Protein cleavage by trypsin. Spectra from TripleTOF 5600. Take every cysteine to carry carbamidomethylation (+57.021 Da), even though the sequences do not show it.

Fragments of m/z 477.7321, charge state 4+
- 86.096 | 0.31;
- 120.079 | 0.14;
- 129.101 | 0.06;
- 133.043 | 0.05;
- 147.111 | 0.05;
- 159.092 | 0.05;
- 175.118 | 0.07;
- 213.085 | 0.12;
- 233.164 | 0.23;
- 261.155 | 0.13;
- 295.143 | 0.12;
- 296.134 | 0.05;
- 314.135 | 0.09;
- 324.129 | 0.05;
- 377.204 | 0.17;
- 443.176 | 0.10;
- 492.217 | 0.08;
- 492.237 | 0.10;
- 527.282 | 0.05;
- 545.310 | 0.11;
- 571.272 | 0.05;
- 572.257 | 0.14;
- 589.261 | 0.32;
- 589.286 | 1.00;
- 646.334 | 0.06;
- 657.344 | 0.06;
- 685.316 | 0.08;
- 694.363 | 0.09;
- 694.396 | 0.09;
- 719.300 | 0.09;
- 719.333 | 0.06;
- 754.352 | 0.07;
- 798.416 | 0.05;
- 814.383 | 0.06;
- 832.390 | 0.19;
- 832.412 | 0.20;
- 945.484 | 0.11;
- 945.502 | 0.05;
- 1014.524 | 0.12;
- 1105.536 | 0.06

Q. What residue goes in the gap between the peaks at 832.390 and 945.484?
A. The spacing of 113.094 matches leucine or isoleucine (L/I), whose residue mass is 113.084.

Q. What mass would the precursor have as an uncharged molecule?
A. 1906.899 Da, calculated as (m/z − 1.00728) × 4.

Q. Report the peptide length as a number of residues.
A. It contains 16 residues.

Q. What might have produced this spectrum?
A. LFTFHADICTLPDTEK
Confidence in the match: 99%

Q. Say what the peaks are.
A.
| m/z | ion |
|---|---|
| 147.111 | y1 |
| 377.204 | y3 |
| 492.237 | y4 |
| 589.286 | y5 |
| 295.143 | y5^2+ |
| 261.155 | b2 |
| 646.334 | b5 |
| 832.390 | b7 |
| 945.484 | b8 |
| 129.101 | y1-H2O |
| 571.272 | y5-H2O |
| 572.257 | y5-NH3 |
| 814.383 | b7-H2O |
| 233.164 | a2 |
| 213.085 | internal PD |
| 314.135 | internal PDT |
| 324.129 | internal HAD |
| 443.176 | internal PDTE |
| 86.096 | imm L/I |
| 120.079 | imm F |
| 133.043 | imm C(cam) |

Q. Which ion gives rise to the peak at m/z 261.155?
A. mz=261.155; ion=b2; description=the first 2 residues (LF), charge 1+